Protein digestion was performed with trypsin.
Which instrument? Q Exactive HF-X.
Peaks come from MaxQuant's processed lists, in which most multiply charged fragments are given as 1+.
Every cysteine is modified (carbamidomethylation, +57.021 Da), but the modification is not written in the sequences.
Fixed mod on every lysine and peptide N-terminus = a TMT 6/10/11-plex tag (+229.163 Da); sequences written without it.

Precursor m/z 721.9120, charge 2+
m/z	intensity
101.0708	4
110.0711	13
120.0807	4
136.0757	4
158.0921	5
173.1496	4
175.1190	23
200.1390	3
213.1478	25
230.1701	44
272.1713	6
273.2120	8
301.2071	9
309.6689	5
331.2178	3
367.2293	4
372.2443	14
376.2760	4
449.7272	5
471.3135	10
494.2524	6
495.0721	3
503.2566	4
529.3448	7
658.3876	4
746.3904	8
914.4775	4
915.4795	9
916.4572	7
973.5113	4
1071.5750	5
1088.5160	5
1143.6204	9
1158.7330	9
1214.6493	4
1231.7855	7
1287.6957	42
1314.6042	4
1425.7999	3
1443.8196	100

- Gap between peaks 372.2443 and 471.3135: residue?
  The match is valine (V): gap 99.0692, residue mass 99.0684.

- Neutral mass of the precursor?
  Neutral mass = 2 × (m/z − 1.00728) = 1441.809 Da.

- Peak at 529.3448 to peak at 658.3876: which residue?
  The residue matching the gap of 129.0428 is glutamate (E), residue mass 129.0426.

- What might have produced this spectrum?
  AAVGQEEIQLR, near certain, 99%

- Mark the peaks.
  imm(Q) at 101.0708 | y1-NH3 at 158.0921 | y1 at 175.1190 | whole tag at 230.1701 | a1 at 273.2120 | b1 at 301.2071 | b2 at 372.2443 | b3 at 471.3135 | y4 at 529.3448 | y5 at 658.3876 | b7 at 914.4775 | y9 at 1071.5750

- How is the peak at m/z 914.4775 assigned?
  m/z 914.4775 is due to b7, that is, the first 7 residues (AAVGQEE), charge 1+.

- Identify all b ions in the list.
  b1, b2, b3 and b7.